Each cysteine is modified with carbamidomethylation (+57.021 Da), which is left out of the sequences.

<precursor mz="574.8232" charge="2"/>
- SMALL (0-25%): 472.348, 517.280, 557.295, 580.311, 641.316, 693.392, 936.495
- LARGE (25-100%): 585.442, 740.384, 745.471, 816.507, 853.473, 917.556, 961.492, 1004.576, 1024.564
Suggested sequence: GSSTACIIVLK [almost certain, 99%]
Chemical formula: C49H89N13O16S; Calculated monoisotopic mass: 1147.6271 Da; Explained intensity: 53%; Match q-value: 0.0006; From protein: Probable protein phosphatase 2C 80 (At5g66720, Q9LVQ8); Observed mass: 1147.632 Da
Explained peaks: y4 = 472.348 | y5 = 585.442 | y6 = 745.471 | y7 = 816.507 | y8 = 917.556 | y9 = 1004.576

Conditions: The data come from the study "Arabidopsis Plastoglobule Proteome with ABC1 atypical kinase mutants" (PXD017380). Material from Arabidopsis thaliana was analysed. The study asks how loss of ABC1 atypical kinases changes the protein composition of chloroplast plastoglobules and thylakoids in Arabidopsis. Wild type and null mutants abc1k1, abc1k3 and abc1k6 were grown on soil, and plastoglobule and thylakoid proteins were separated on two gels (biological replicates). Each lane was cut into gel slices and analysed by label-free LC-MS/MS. Experimental condition: strain: Col-0; time: 2.5 weeks growth; medium: soil, 16 hour photoperiod. Proteolytic enzyme: trypsin. Instrument = Q Exactive.